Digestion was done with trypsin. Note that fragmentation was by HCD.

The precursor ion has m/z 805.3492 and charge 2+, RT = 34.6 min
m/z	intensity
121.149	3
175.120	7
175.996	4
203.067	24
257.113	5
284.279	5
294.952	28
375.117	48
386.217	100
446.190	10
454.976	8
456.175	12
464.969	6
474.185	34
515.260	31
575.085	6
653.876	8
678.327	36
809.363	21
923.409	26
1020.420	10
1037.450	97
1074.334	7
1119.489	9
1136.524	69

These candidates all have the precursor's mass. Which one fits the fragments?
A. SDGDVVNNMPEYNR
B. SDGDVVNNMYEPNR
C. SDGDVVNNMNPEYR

B, namely SDGDVVNNMYEPNR. The number of matched b and y ions is 9 for A, 11 for B and 9 for C.

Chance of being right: 99%
Ions assigned: y1 = 175.12 | y3 = 386.22 | y4 = 515.26 | y5 = 678.33 | y6 = 809.36 | y7 = 923.41 | y8 = 1037.45 | y9 = 1136.52 | b2 = 203.07 | b4 = 375.12 | b5 = 474.19 | y8-17 = 1020.42 | y9-17 = 1119.49 | b5-18 = 456.18 | a5 = 446.19